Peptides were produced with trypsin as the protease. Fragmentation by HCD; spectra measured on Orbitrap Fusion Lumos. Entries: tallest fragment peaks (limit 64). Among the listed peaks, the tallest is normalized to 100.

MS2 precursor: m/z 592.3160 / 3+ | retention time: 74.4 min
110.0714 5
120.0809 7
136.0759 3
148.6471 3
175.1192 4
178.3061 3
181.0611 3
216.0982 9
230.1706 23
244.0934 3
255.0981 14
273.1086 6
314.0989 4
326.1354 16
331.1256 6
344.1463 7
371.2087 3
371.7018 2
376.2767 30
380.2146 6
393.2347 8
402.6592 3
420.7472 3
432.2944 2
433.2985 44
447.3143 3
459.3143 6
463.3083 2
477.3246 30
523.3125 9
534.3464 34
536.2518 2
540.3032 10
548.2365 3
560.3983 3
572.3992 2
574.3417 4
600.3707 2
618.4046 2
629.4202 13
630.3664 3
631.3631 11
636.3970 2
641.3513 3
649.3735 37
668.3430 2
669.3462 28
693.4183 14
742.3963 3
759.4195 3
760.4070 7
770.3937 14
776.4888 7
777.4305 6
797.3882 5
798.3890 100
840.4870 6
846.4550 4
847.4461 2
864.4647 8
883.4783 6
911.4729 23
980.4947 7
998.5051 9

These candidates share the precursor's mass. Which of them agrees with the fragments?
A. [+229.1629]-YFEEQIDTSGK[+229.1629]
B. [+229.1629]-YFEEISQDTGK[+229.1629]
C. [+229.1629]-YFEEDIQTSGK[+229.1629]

Pick B, [+229.1629]-YFEEISQDTGK[+229.1629]. Matched ions (b and y): 6 for A, 12 for B and 6 for C.

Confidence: 99%
Interpreted peaks: 120.0809 -> immonium F | 136.0759 -> immonium Y | 216.0982 -> int SQ | 230.1706 -> tag ion | 244.0934 -> int QD | 331.1256 -> int SQD | 376.2767 -> y1 | 380.2146 -> y5-H2O 2+ | 393.2347 -> b1 | 433.2985 -> y2 | 534.3464 -> y3 | 540.3032 -> b2 | 631.3631 -> y4-H2O | 641.3513 -> a3 | 649.3735 -> y4 | 669.3462 -> b3 | 759.4195 -> y5-H2O | 760.4070 -> y5-NH3 | 770.3937 -> a4 | 777.4305 -> y5 | 798.3890 -> b4 | 846.4550 -> y6-H2O | 847.4461 -> y6-NH3 | 864.4647 -> y6 | 883.4783 -> a5 | 911.4729 -> b5 | 980.4947 -> b6-H2O | 998.5051 -> b6